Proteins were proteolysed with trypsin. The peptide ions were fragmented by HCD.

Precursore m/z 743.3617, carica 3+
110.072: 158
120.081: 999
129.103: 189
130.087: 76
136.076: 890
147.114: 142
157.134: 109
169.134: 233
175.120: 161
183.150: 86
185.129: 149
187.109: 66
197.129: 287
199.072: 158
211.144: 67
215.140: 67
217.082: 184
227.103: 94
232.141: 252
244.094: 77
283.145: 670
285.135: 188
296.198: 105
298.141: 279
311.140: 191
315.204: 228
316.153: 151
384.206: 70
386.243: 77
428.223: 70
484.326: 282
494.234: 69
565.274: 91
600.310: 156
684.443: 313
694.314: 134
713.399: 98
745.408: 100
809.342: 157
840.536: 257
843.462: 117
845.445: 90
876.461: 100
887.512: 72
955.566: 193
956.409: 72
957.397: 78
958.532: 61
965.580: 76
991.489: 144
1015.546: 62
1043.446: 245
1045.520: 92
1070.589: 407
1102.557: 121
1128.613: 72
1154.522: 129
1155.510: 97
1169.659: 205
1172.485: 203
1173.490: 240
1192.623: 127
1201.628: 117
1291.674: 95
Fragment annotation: y1 +K (147.114), y3 +PA (315.204), y4 +A (386.243), y8 (843.462), y1-H2O (129.103), y1-NH3 (130.087), internal TDV-H2O (298.141), internal TDV (316.153), F immonium (120.081), Y immonium (136.076)
Peptide call: SGTFTTDVQYADVSELQAPAK
Confidence: probable, 90%
Mods: none
Chemical formula: C97H150N24O36
Theoretical neutral mass: 2227.0645 Da
Error: -0.5 ppm
Explained intensity: 28%
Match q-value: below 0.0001
Probable co-eluting peptide: LAFYDYIGNNPAK, 2+, precursor 743.37. Ions: b2 (185.129), y6 (600.310), y7 (713.399), y8 (876.461), y9 (991.489)